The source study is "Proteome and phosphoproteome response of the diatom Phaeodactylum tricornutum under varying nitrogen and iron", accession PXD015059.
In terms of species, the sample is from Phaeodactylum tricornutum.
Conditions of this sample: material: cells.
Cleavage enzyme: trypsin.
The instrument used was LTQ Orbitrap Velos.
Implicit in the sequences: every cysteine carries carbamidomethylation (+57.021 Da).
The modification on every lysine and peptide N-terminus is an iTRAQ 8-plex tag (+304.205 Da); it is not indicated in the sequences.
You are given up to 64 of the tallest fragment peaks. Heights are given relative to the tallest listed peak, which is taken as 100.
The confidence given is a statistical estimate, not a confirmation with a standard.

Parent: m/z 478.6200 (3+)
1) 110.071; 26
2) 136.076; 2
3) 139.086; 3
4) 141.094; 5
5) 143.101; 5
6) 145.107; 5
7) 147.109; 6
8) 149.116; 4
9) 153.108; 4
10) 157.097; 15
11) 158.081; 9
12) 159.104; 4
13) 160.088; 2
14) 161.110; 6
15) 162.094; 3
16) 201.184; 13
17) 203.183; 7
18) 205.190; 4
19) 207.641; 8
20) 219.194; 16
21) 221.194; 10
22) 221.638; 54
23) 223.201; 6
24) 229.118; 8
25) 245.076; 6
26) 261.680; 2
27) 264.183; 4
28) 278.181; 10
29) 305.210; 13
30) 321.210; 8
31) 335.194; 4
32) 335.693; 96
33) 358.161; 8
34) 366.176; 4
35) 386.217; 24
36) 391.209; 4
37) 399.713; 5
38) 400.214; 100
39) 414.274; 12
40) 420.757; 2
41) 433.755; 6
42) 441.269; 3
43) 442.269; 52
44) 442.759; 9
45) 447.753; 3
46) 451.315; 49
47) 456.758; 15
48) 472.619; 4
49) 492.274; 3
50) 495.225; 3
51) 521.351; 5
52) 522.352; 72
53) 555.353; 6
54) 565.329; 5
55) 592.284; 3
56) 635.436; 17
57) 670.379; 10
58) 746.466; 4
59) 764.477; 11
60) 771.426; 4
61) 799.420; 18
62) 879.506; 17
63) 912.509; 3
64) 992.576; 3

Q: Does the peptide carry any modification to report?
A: No, none to report.

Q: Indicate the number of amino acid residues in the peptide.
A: The peptide has 7 residues.

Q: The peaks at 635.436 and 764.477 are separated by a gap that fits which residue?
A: Subtraction gives 129.041, which matches the residue mass of glutamate (E) (129.043).

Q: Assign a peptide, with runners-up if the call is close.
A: HLDELAK
How sure: confident, 99%

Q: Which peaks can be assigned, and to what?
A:
451.315: y1
522.352: y2
261.680: y2++
635.436: y3
764.477: y4
879.506: y5
442.269: b1
221.638: b1++
555.353: b2
278.181: b2++
670.379: b3
335.693: b3++
799.420: b4
400.214: b4++
912.509: b5
456.758: b5++
492.274: b6++
746.466: y4-H2O
391.209: b4-H2O++
447.753: b5-H2O++
414.274: a1
771.426: a4
472.619: prec-H2O+++
229.118: int LD
245.076: int DE
358.161: int LDE
110.071: Imm-H
305.210: intact tag

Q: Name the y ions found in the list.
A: y1, y2, y3, y4 and y5.

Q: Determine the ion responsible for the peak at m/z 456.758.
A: The annotation at m/z 456.758 is b5++, which stands for the first 5 residues (HLDEL), charge 2+.

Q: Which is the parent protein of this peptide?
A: Proteasome activator PA28 C-terminal domain-containing protein (PTTT1_LOCUS15450, A0A8J9X5A7), residues 116 to 122.